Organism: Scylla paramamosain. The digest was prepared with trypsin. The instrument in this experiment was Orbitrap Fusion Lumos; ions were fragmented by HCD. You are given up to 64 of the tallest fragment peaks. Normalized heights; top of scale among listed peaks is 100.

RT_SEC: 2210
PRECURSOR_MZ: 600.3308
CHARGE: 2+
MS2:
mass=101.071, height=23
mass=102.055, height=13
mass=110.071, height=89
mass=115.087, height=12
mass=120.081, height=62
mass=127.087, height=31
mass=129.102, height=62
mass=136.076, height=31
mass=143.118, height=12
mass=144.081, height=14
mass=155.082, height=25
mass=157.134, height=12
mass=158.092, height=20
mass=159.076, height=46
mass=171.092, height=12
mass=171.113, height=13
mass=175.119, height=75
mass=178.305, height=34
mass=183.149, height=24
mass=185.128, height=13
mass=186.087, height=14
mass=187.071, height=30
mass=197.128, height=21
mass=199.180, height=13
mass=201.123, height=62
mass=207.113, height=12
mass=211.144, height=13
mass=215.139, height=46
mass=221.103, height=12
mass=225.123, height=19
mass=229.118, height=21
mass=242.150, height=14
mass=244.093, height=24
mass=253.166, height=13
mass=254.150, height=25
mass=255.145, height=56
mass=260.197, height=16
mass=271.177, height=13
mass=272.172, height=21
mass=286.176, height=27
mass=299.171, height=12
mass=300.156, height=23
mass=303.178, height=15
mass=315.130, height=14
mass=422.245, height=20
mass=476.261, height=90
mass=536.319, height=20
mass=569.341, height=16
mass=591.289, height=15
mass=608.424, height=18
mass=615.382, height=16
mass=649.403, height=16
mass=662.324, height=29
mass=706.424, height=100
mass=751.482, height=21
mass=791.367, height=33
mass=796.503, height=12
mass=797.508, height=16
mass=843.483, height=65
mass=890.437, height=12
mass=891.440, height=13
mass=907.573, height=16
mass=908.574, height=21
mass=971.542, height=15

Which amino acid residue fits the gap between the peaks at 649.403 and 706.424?
A residue mass of 57.021, that of glycine (G), matches the observed gap of 57.021.

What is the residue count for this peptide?
Peptide length = 10 residues.

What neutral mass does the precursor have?
1198.647 Da [(m/z − 1.00728) × 2].

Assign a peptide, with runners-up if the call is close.
DLQHGLTFLR, 99%

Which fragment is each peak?
706.42: y6, 110.07: immonium H, 175.12: y1, 843.48: y7, 120.08: immonium F, 201.12: a2, 101.07: immonium Q, 229.12: b2, 158.09: y1-NH3, 536.32: y4, 422.25: y7^2+, 649.40: y5, 971.54: y8, 271.18: y2-NH3

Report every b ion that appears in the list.
b2.

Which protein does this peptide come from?
L-lactate dehydrogenase (O3P69_000461, A0AAW0UXI5), residues 115 to 124; the same sequence is also encoded elsewhere (other genes: 2).

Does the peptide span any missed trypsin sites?
Missed sites: 0.

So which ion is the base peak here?
At m/z 706.424 the ion is y6, which denotes the last 6 residues (GLTFLR), charge 1+.